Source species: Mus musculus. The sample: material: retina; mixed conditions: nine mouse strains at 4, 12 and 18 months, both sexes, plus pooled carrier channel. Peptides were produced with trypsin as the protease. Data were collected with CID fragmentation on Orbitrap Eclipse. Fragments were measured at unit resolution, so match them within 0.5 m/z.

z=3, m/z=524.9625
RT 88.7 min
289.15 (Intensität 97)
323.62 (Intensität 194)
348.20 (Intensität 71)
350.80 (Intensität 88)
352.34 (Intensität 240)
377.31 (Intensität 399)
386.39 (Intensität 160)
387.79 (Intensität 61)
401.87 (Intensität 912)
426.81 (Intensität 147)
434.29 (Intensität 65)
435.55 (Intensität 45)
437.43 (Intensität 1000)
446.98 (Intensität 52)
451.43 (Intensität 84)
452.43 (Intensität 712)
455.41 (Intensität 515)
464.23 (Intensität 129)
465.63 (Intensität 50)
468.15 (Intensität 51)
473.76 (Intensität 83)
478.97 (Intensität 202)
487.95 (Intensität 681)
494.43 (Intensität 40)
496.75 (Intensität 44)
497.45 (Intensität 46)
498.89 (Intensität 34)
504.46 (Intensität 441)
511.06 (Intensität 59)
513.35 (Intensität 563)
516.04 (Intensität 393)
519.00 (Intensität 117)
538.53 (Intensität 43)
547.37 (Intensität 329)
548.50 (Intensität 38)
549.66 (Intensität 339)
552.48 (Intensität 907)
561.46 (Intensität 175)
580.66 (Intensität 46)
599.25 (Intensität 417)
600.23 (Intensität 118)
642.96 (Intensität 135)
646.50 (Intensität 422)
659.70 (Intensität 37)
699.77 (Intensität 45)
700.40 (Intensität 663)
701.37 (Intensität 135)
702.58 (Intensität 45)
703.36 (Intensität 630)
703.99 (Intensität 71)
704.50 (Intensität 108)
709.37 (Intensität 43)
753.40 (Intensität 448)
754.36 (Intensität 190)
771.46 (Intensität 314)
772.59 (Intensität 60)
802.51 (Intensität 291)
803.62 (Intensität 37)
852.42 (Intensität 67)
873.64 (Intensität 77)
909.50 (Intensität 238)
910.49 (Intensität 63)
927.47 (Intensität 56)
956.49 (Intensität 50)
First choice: [TMTpro]-EIVGVATFYNR (confidence 99%)
Modified residues: a TMTpro tag on the N-terminus
Precursor error: +1.5 ppm
Share of listed intensity explained: 66%
Cleavages seen: 8 of 10
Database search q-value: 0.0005
Neutral mass: 1571.866 Da
Labelled peaks:
y2 289.15
y3 452.43
y4 599.25
y5 700.40
y5^2 350.80
y6 771.46
y6^2 386.39
y8 927.47
y8^2 464.23
b2 547.37
b3 646.50
b4 703.36
b4^2 352.34
b5 802.51
b5^2 401.87
b6 873.64
b6^2 437.43
b7^2 487.95
b9^2 642.96
y7-18^2 426.81
y8-18 909.50
b7-18^2 478.97
b8-18^2 552.48
b8^2 or y10-18^2 561.46
precursor-18^3 519.00
b2 M+1 548.50
y4 M+1 600.23
y5 M+1 701.37
y6 M+1 772.59
b5 M+1 803.62